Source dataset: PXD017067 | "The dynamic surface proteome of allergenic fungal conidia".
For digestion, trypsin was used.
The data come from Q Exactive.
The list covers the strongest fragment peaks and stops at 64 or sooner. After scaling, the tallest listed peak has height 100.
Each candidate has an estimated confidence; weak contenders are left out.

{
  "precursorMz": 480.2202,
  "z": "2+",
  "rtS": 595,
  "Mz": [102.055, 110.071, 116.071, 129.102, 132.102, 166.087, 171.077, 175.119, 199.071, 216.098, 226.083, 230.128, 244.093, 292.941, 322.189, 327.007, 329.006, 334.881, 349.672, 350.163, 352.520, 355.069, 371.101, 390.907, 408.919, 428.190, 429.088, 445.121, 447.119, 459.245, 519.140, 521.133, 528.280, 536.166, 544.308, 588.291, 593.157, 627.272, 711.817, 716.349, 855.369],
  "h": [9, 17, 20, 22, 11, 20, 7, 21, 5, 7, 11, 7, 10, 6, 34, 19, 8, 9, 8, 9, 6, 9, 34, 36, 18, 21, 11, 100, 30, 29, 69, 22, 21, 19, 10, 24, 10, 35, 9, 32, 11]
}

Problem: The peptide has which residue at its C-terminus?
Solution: R, arginine.

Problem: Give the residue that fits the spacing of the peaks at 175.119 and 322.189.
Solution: The gap comes to 147.070. The residue that fits is phenylalanine (F), residue mass 147.068.

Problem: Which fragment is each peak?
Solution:
mz,ion
102.055,Imm-E
110.071,Imm-H
175.119,y1
216.098,a2
226.083,b2-H2O
244.093,b2
322.189,y2
349.672,y5-H2O++
350.163,y5-NH3++
459.245,y3
588.291,y4
716.349,y5

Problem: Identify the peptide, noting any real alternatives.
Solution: NEQEHFR
Confidence: secure

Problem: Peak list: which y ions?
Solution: y1, y2, y3, y4 and y5.

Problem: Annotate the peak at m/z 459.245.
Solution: The peak at m/z 459.245 is assigned to y3, which represents the last 3 residues (HFR), charge 1+.

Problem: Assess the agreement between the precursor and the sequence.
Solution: The computed m/z is 480.2201; the error is therefore +0.2 ppm.

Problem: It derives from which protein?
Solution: Probable beta-glucosidase E (bglE, Q4WD56, Aspergillus fumigatus), residues 365 to 371 (shared; other genes: 10).